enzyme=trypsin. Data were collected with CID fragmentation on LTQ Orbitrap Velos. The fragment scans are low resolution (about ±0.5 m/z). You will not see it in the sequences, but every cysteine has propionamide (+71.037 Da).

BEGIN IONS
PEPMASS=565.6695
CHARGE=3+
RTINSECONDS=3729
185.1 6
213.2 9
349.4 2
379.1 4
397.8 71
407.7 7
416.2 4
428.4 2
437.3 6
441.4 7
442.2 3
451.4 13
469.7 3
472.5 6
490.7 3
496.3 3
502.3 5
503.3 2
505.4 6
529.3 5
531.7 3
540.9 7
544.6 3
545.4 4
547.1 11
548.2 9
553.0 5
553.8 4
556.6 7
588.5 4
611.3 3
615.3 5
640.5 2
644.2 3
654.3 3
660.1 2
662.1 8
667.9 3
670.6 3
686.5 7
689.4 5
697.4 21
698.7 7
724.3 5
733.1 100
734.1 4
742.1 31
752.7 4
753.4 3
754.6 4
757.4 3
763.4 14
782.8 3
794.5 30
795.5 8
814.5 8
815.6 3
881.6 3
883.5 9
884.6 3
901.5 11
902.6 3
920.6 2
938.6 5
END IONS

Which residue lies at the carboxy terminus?
Arginine, symbol R.

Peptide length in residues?
The peptide has 17 residues.

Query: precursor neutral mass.
M = (m/z − 1.00728) × 3 = 1693.987 Da.

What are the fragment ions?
{"b2": 213.2, "y7^2": 397.8, "y8^2": 441.4, "b10^2": 451.4, "b5": 502.3, "b5+i": 503.3, "y10^2": 505.4, "y4": 529.3, "y11^2": 540.9, "b6": 615.3, "b7": 686.5, "y6": 697.4, "y15-H2O^2": 733.1, "y15^2": 742.1, "b8": 757.4, "y7": 794.5, "y7+i": 795.5, "b9": 814.5, "b9+i": 815.6, "y8": 881.6, "b10-H2O": 883.5, "b10-H2O+i": 884.6, "b10": 901.5, "b10+i": 902.6, "y9": 938.6}

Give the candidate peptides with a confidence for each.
{"IVAAFIAAGSPPALLQR": 0.99}

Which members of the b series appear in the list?
b2, b5, b6, b7, b8, b9 and b10.